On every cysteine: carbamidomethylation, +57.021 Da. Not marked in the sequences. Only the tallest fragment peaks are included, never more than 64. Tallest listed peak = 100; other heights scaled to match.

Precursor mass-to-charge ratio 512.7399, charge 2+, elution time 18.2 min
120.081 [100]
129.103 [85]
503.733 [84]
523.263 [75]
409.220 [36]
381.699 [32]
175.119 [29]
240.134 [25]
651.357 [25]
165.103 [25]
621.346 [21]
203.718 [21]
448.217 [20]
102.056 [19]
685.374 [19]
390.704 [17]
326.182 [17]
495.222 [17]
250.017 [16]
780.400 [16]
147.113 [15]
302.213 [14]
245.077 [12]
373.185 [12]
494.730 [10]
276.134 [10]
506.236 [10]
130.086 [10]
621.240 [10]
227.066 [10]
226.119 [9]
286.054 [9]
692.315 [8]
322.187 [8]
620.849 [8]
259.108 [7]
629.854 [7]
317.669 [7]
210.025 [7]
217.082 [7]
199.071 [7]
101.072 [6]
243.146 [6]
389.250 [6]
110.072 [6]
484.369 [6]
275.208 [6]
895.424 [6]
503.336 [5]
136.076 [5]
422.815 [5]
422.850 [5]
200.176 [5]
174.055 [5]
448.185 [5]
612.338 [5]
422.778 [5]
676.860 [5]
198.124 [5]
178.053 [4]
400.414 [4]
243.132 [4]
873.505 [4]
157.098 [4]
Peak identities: 175.119 y1+; 322.187 y2+; 409.220 y3+; 523.263 y4+; 651.357 y5+; 326.182 y5++; 780.400 y6+; 390.704 y6++; 895.424 y7+; 448.217 y7++; 245.077 b2+; 506.236 y4-NH3+; 317.669 y5-NH3++; 381.699 y6-H2O++; 227.066 b2-H2O+; 102.056 a1+; 217.082 a2+; 503.733 precursor-H2O++; 243.146 internal KN; 120.081 immonium F
Match: EDEKNSFR [99%]
Mass error: +3.0 ppm | Matched intensity: 53% | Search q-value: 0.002 | From protein: Myosin-9 (MYH9, P35579) | Location: 1335-1342 | Organism: Homo sapiens

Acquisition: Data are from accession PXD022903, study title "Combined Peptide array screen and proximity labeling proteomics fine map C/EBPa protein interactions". The material is from Homo sapiens. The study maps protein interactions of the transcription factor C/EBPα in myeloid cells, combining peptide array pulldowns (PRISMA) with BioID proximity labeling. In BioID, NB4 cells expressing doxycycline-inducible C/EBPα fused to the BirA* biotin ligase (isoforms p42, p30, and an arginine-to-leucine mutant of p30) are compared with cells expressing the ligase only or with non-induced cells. Sample details: strain: NB4; material: cells; extract: neutravidin pulldown of biotinylated proteins; method: BioID, label-free DDA, Q Exactive HF-X. Peptides were generated by digestion with trypsin. The fragmentation method was HCD.